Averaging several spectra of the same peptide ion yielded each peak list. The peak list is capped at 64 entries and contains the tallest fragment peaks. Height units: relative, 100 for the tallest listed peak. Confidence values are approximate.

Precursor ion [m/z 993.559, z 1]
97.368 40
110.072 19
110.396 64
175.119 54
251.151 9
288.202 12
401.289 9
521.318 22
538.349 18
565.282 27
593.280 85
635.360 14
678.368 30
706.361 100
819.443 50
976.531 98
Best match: GVNANHIIR
Chance of being right: 0.99
Alternative assignments: -
Theoretical neutral mass: 992.5516 Da; Explained intensity: 84%; Bonds covered: 4 of 8; Protein match: Glycerol kinase (glpK, P0A6F3); Residues: 371-379; Taxon: Escherichia coli; Residues the ladder does not order: G1-N5
Annotated peaks: {"immonium H": 110.072, "y1": 175.119, "internal HI": 251.151, "y2": 288.202, "y3": 401.289, "y4-NH3": 521.318, "y4": 538.349, "a6": 565.282, "b6": 593.280, "y5-NH3": 635.360, "a7": 678.368, "b7": 706.361, "b8": 819.443, "p-NH3": 976.531}

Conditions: The sample was sourced from Escherichia coli. Acquired with HCD fragmentation.